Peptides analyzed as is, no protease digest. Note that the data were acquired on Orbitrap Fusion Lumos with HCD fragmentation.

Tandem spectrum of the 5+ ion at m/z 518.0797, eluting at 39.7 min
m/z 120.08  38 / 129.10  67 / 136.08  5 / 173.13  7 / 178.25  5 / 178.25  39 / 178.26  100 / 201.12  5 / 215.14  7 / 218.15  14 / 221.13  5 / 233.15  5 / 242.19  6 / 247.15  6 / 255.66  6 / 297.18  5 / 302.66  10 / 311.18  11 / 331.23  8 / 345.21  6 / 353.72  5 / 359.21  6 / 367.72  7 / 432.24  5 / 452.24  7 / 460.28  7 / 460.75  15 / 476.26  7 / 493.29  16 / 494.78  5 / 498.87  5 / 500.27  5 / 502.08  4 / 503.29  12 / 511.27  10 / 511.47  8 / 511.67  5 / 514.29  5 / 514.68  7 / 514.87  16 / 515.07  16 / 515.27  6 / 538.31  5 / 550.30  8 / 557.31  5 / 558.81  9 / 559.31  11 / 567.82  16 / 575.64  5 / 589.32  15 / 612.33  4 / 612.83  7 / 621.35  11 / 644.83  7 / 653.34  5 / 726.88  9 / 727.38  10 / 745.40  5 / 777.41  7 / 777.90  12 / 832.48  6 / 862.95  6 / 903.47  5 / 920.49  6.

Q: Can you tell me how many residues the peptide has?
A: 22 residues in total.

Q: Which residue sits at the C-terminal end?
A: Alanine, symbol A.

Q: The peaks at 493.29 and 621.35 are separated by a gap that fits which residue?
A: A gap of 128.06 fits glutamine (Q), residue mass 128.06.

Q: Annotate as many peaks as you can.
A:
* 120.08 = imm(F)
* 201.12 = y2-17
* 218.15 = y2
* 242.19 = b2
* 247.15 = b4^2+
* 302.66 = b5-17^2+
* 311.18 = b5^2+
* 331.23 = y3
* 359.21 = b6-17^2+
* 367.72 = b6^2+
* 432.24 = b7^2+
* 452.24 = b8-17^2+
* 460.28 = y4
* 460.75 = b8^2+
* 476.26 = b4-17
* 493.29 = b4
* 500.27 = internal-EELK
* 514.68 = prec-17^5+
* 558.81 = b10-18^2+
* 559.31 = b10-17^2+
* 567.82 = b10^2+
* 589.32 = y5
* 621.35 = b5
* 644.83 = y11-17^2+
* 653.34 = y11^2+
* 726.88 = y12^2+
* 727.38 = y12^2+ isotope
* 745.40 = y13-64^2+
* 777.41 = y13^2+
* 777.90 = y13^2+ isotope
* 903.47 = b8-17
* 920.49 = b8

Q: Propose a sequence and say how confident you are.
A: KLNHQLEGLTFQM(+15.99)KKNAEELKA, probability 0.99

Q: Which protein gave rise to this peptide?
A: Apolipoprotein A-IV (APOA4, P06727), residues 233 to 254.

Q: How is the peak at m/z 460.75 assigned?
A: The ion at m/z 460.75 is b8^2+, corresponding to the first 8 residues (KLNHQLEG), charge 2+.

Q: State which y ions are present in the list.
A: y2, y3, y4, y5, y11, y12 and y13.

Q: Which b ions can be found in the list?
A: b2, b4, b5, b6, b7, b8 and b10.